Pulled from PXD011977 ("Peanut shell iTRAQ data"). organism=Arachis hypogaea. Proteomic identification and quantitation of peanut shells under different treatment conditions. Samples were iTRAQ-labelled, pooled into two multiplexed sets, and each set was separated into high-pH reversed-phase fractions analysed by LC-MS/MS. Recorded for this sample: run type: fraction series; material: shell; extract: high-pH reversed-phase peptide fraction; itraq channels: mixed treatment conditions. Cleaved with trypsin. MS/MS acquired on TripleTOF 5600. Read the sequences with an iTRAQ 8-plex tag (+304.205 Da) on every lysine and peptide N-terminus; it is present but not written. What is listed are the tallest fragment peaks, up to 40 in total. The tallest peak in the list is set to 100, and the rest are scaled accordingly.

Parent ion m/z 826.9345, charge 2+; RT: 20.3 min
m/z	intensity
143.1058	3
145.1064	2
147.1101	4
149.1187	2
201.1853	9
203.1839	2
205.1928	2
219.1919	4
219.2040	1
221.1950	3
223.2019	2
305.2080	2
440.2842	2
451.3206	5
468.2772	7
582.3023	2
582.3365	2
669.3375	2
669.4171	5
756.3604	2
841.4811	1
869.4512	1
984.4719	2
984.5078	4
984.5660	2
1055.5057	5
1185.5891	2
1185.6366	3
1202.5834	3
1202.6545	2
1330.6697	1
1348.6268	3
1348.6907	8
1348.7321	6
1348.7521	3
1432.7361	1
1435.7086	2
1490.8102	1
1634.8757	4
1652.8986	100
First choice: YNSSLDAFK, probability 0.98
Modified residues: only the fixed ones
Elemental formula: C61[13C]14H117N17[15N]2O22
Monoisotopic mass: 1651.9031 Da
Error: -29.4 ppm
Backbone bonds with an ion: 5 of 8
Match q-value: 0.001
Stretches of unproven order: N2-S3, S4-L5, A7-F8
Labelled peaks: 440.2842 is a1; 451.3206 is y1; 468.2772 is b1; 669.4171 is y3; 869.4512 is b5; 984.5078 is b6; 984.5660 is y6; 1185.5891 is b8-NH3; 1185.6366 is y8; 1202.5834 is b8; 1652.8986 is precursor